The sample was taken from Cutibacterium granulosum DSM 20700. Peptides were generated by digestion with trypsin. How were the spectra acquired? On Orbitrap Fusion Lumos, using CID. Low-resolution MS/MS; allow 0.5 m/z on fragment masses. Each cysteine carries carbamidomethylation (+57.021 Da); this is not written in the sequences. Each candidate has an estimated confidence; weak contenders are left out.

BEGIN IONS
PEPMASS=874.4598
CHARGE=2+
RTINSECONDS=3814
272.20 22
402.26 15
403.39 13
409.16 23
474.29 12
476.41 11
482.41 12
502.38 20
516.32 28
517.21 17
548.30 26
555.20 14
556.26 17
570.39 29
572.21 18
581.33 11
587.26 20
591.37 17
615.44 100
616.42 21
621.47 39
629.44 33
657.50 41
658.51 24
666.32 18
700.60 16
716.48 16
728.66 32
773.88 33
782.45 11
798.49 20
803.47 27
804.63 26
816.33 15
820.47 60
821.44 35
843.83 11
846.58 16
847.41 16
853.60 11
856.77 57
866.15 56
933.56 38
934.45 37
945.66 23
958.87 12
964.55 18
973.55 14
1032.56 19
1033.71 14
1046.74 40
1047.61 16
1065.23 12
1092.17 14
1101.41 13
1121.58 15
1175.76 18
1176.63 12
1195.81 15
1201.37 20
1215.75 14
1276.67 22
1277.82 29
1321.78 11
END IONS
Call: ETQLTELIYTFHPR
Probability correct: 0.99
Runners-up: -
Calculated monoisotopic mass: 1746.8941 Da
Precursor mass error: +6.3 ppm
Share of listed intensity explained: 28%
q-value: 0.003
Stretches of unproven order: E1-L4, T10-F11, P13-R14
Peak annotations: 272.20: y2 | 409.16: y3 | 657.50: y5 | 820.47: y6 | 933.56: y7 | 1046.74: y8 | 1175.76: y9 | 1276.67: y10 | 803.47: y6-NH3 | 555.20: b5-H2O | 798.49: b7-NH3 | 1321.78: b11-H2O | 556.26: y4 or b5-NH3 | 821.44: y6 13C | 1047.61: y8 13C | 1176.63: y9 13C